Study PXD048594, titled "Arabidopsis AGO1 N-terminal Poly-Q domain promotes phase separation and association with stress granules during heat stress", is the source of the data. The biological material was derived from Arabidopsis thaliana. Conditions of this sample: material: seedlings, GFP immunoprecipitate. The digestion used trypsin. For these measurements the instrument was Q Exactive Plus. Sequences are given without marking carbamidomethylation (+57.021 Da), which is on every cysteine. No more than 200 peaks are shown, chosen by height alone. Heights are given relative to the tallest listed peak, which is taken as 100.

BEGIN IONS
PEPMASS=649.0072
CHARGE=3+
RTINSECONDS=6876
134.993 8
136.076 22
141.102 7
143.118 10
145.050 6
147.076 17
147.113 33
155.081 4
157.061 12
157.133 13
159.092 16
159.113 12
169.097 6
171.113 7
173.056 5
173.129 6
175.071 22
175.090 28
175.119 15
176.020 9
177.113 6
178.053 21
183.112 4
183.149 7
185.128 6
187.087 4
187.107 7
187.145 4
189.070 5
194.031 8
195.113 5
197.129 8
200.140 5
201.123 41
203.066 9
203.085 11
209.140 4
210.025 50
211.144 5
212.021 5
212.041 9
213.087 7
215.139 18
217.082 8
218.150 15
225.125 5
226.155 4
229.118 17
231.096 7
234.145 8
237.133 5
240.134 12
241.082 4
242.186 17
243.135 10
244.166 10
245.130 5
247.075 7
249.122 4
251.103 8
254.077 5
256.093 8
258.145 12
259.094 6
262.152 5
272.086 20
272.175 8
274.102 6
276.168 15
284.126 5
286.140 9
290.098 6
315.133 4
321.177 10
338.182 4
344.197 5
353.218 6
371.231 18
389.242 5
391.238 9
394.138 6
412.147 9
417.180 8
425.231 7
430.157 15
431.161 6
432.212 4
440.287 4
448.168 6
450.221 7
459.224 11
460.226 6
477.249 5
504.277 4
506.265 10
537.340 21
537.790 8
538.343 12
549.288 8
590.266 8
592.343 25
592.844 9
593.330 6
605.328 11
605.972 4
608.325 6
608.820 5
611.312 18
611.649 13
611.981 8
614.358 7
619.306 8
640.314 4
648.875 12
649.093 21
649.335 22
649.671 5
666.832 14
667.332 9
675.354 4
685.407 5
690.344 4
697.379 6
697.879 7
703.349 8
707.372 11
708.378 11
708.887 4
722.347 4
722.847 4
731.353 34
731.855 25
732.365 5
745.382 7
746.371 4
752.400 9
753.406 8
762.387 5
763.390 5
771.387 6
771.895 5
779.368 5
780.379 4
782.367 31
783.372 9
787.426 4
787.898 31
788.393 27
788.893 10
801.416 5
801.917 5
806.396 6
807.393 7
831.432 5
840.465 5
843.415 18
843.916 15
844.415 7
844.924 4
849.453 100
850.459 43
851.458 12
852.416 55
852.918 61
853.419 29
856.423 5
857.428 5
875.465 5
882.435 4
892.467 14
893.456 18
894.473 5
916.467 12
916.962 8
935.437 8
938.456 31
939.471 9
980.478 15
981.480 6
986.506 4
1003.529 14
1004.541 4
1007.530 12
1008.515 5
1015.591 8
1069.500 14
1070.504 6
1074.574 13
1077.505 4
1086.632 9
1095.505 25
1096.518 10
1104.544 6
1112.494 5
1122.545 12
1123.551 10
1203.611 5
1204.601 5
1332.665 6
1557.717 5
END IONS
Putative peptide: IKEIEEEAGALREMQAK
Chance of being right: 99%
Error: +0.6 ppm; Explained intensity: 28%; Cleavages seen: 12 of 16; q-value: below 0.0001; Order taken from the database: G9-L11, R12-E13, M14-Q15
Assigned peaks:
m/z 147.113: y1 +K
m/z 218.150: y2 +A
m/z 477.249: y4 +MQ
m/z 762.387: y6 +RE
m/z 1003.529: y9 +GAL
m/z 1074.574: y10 +A
m/z 537.790: y10++
m/z 1203.611: y11 +E
m/z 1332.665: y12 +E
m/z 666.832: y12++
m/z 731.353: y13++ +E
m/z 787.898: y14++ +I
m/z 852.416: y15++ +E
m/z 916.467: y16++ +K
m/z 611.312: y16+++
m/z 242.186: b2 +IK
m/z 371.231: b3 +E
m/z 200.140: y2-H2O
m/z 201.123: y2-NH3
m/z 986.506: y9-NH3
m/z 722.347: y13-H2O++
m/z 843.415: y15-H2O++
m/z 353.218: b3-H2O
m/z 177.113: b3-H2O++
m/z 234.145: b4-NH3++
m/z 611.649: y16+++ isotope
m/z 611.981: y16+++ 2nd isotope
m/z 667.332: y12++ isotope
m/z 722.847: y13-H2O++ isotope
m/z 731.855: y13++ isotope
m/z 763.390: y6 isotope
m/z 788.393: y14++ isotope
m/z 788.893: y14++ 2nd isotope
m/z 843.916: y15-H2O++ isotope
m/z 844.415: y15-H2O++ 2nd isotope
m/z 844.924: y15-H2O++ 3rd isotope
m/z 852.918: y15++ isotope
m/z 853.419: y15++ 2nd isotope
m/z 916.962: y16++ isotope
m/z 1004.541: y9 isotope